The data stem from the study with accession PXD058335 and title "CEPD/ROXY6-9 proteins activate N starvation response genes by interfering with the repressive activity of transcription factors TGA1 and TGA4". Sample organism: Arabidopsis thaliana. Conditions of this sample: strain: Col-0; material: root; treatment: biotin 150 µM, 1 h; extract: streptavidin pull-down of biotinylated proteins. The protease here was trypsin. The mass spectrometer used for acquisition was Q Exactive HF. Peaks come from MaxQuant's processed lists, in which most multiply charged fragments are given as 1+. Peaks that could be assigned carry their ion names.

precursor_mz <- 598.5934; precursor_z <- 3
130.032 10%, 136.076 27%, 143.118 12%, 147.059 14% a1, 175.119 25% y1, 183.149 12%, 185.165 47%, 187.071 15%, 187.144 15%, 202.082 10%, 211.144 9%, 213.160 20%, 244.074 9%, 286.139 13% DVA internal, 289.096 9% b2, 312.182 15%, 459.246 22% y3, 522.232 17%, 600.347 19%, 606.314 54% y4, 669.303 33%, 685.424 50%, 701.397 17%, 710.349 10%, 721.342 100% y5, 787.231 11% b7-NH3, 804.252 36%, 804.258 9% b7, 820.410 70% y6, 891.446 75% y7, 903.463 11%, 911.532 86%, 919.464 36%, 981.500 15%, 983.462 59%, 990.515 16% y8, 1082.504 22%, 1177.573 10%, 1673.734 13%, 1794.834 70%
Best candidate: C(pam)NNDNGDVAVDFFHR (prob. 0.70)
Precursor neutral mass: 1792.758 Da